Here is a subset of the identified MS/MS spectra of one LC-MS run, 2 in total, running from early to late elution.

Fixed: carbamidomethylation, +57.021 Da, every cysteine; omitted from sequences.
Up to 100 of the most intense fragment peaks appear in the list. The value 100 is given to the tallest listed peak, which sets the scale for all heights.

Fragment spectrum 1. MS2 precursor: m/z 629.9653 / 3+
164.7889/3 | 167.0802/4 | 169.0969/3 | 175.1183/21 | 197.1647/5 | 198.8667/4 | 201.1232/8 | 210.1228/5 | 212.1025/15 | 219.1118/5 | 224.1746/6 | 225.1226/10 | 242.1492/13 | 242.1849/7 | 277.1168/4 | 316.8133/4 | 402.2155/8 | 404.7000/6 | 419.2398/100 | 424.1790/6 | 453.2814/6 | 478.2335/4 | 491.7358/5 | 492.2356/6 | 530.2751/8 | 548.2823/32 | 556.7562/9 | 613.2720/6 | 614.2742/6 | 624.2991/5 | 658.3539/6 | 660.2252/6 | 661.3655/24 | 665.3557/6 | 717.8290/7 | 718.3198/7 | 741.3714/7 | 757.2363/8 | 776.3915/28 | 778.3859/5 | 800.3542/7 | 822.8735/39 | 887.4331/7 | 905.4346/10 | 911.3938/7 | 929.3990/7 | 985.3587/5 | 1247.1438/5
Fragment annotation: {"y1": 175.1183, "y3": 419.2398, "y3(2+)": 210.1228, "y4": 548.2823, "y5": 661.3655, "y6": 776.3915, "y7": 905.4346, "y11(2+)": 718.3198, "b2": 242.1849, "b4": 453.2814, "b8(2+)": 492.2356, "b9(2+)": 556.7562, "b10(2+)": 614.2742, "y3-NH3": 402.2155, "y4-H2O": 530.2751, "y7-H2O": 887.4331, "b2-H2O": 224.1746, "p-NH3(3+)": 624.2991, "PN internal": 212.1025, "FE internal": 277.1168, "PD(al)FFE internal": 660.2252}
Shortlist: {"KIPNPDFFEDLEPFR, carrying an aluminium ion in place of three protons (+23.958 Da) at an undetermined site": "high, 90%"}
Protein: Calnexin (CANX, P27824) | Residues: 401-415 | Species: Homo sapiens | Measured neutral mass: 1886.874 Da

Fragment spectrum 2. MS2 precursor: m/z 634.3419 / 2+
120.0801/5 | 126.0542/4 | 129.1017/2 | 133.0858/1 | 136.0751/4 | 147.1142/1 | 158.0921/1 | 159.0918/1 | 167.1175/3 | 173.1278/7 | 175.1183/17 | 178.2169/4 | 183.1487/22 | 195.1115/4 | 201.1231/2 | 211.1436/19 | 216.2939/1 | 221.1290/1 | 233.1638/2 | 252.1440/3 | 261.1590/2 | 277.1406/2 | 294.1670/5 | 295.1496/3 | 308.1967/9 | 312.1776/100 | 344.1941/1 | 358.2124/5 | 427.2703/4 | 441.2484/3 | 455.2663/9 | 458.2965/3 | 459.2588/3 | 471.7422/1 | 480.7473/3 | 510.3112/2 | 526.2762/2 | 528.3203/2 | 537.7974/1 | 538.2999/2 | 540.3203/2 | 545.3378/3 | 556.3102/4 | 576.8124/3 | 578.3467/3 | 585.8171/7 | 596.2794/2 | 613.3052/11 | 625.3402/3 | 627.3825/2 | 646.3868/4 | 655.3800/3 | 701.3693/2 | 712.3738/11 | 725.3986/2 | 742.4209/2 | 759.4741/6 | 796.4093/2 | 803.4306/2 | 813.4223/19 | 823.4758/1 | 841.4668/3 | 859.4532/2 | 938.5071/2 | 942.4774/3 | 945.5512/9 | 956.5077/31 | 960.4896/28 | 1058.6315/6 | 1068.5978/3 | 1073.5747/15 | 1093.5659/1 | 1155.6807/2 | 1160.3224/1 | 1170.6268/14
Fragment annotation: {"y1": 175.1183, "y2": 312.1776, "y4": 526.2762, "y5": 613.3052, "y6": 712.3738, "y7": 813.4223, "y8": 960.4896, "y8(2+)": 480.7473, "y9": 1073.5747, "y10": 1170.6268, "y10(2+)": 585.8171, "b2": 195.1115, "b3": 308.1967, "b4": 455.2663, "b5": 556.3102, "b6": 655.3800, "b9": 956.5077, "b10": 1093.5659, "y1-NH3": 158.0921, "y2-H2O": 294.1670, "y2-NH3": 295.1496, "y5-NH3": 596.2794, "y8-H2O": 942.4774, "y8-H2O(2+)": 471.7422, "y10-H2O(2+)": 576.8124, "b5-H2O": 538.2999, "b8-H2O": 823.4758, "b9-H2O": 938.5071, "a2": 167.1175, "a4": 427.2703, "a5": 528.3203, "a6": 627.3825, "p-H2O(2+)": 625.3402, "TV-CO internal": 173.1278, "PL-CO internal": 183.1487, "TV internal": 201.1231, "PL internal": 211.1436, "LF-CO internal": 233.1638, "LF internal": 261.1590, "PLF internal": 358.2124, "PLFT internal": 459.2588, "immonium F": 120.0801}
Shortlist: {"PPLFTVSVDHR": "very high, 99%"}
Mods: none | Calculated mass: 1266.6721 Da | Error: -2.2 ppm | Protein: Translocon-associated protein subunit delta (SSR4, P51571) | Residues: 129-139 | Species: Homo sapiens | Measured neutral mass: 1266.669 Da | Termini: one end was not made by the enzyme | Stretches of unproven order: V8-D9

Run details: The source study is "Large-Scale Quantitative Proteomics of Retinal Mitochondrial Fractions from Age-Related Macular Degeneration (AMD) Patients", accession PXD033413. The analysed material came from Homo sapiens. The sample: material: retinal pigment epithelium, organelle-enriched fraction; clinical group: no AMD (Minnesota Grading System stage 1). Proteins were digested with trypsin. What were the spectra measured on? Orbitrap Fusion Lumos.